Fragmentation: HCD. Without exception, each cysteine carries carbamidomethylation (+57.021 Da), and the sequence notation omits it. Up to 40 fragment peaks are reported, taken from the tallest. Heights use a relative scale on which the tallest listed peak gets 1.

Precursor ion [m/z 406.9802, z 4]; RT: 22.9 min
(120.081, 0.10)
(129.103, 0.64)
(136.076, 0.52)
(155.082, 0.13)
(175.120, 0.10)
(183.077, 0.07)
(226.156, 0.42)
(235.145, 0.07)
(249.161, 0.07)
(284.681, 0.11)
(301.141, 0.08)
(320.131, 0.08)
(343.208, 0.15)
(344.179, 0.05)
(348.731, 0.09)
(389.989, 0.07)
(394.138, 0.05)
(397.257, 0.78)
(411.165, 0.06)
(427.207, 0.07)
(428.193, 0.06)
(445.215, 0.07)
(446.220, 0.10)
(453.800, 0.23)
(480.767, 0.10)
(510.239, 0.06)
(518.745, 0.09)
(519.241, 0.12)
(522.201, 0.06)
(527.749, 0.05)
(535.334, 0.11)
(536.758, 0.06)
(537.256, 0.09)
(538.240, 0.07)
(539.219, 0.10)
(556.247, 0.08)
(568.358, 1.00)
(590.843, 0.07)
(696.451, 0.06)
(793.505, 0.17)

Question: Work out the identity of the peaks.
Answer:
| m/z | ion |
|---|---|
| 175.120 | y1+ +R |
| 343.208 | y3+ +PA |
| 568.358 | y5+ +PK |
| 284.681 | y5++ |
| 696.451 | y6+ +K |
| 348.731 | y6++ |
| 793.505 | y7+ +P |
| 397.257 | y7++ |
| 453.800 | y8++ +I |
| 535.334 | y9++ +Y |
| 428.193 | b4+ |
| 556.247 | b5+ +Q |
| 590.843 | y10-NH3++ |
| 183.077 | b2-NH3+ |
| 411.165 | b4-NH3+ |
| 538.240 | b5-H2O+ |
| 539.219 | b5-NH3+ |
| 226.156 | int. PK |
| 136.076 | imm Y |

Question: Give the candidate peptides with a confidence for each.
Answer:
1. QANNQYIPKPKPAR [secure]

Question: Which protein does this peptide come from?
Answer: UDP-glucuronic acid decarboxylase 1 (UXS1, Q8NBZ7), residues 398 to 411.

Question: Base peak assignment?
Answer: m/z 568.358, ion y5+, the last 5 residues (PKPAR), charge 1+.

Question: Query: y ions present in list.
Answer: y1, y3, y5, y6, y7, y8 and y9.

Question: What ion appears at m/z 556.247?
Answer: m/z 556.247 represents b5+, namely the first 5 residues (QANNQ), charge 1+.